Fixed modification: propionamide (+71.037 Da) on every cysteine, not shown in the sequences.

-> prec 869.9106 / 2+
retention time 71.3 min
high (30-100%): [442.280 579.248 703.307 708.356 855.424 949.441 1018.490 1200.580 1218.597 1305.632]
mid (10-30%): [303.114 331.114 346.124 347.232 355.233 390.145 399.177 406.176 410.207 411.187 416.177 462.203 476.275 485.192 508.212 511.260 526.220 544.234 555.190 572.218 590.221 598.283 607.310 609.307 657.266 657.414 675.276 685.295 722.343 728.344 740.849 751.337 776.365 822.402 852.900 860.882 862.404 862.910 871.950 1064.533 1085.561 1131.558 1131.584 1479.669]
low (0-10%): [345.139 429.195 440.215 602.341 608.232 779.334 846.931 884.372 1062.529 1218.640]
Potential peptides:
- STACSSIYFTMESLK - 0.99
Modified residues: only the fixed ones
Mass error: +6.5 ppm
From protein: Cytoplasmic dynein 1 heavy chain 1 (DYNC1H1, Q14204)
Organism: Homo sapiens
Precursor neutral mass: 1737.807 Da
Cleavage: one end was not made by the enzyme
Residues the ladder does not order: S1-A3, S13-K15
Annotation:
347.232,y3
462.203,internal-CSSI
476.275,y4
590.221,b6-H2O
607.310,y5
608.232,b6
703.307,b7-H2O
708.356,y6
855.424,y7
884.372,b8
1018.490,y8
1131.584,y9
1200.580,y10-H2O
1218.597,y10
1305.632,y11
1479.669,y12

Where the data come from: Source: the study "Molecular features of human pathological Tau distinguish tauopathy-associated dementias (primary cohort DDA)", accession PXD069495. Material from Homo sapiens was analysed. Sample conditions: material: cerebral cortex; clinical group: chronic traumatic encephalopathy; extract: sarkosyl-insoluble fraction. Protein cleavage by trypsin. Instrument used: timsTOF Pro.